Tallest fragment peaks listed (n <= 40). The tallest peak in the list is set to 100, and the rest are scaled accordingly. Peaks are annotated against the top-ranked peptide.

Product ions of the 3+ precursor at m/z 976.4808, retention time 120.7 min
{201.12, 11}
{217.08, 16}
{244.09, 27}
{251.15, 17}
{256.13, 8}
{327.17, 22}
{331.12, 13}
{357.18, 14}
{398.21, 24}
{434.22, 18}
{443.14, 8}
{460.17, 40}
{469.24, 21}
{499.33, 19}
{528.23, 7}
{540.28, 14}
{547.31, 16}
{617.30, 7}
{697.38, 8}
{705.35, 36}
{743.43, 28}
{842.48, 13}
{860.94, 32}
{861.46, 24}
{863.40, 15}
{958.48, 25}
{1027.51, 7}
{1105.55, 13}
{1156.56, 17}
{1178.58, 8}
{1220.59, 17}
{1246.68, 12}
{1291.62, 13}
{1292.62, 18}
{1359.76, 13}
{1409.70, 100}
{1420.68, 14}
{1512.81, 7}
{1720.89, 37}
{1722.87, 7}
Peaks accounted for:
  1409.70 y13+
  460.17 b4+
  1720.89 y16+
  705.35 y13++
  860.94 y16++
  244.09 int(EN)
  398.21 y7-NH3++
  434.22 y4+
  1156.56 y10+
  547.31 y5+
  217.08 b2+
  1420.68 y26++
  357.18 int(NEI)
  331.12 b3+
  201.12 int(SL)
  443.14 b4-NH3+
  1027.51 y9+
Ranking:
  SENEIASFSLEPTLPGVESQHQITEGK	90%
Monoisotopic mass: 2926.4196 Da
Matched intensity: 56%
Backbone bonds with an ion: 10 of 26
Precursor neutral mass: 2926.421 Da
Order not fixed by the main ion series: I5-E11, P12-L14, P15-V17, S19-Q22, T24-K27

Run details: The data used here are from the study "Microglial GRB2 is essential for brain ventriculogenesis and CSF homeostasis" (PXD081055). Biological source: Mus musculus. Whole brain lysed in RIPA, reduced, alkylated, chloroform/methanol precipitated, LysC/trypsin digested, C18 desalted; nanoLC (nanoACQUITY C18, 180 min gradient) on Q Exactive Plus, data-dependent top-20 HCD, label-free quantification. Conditions of this sample: material: whole brain; genotype: wild type (Grb2 fl/fl control). The protease here was trypsin. Instrument used: Q Exactive Plus. Fragmentation used: HCD.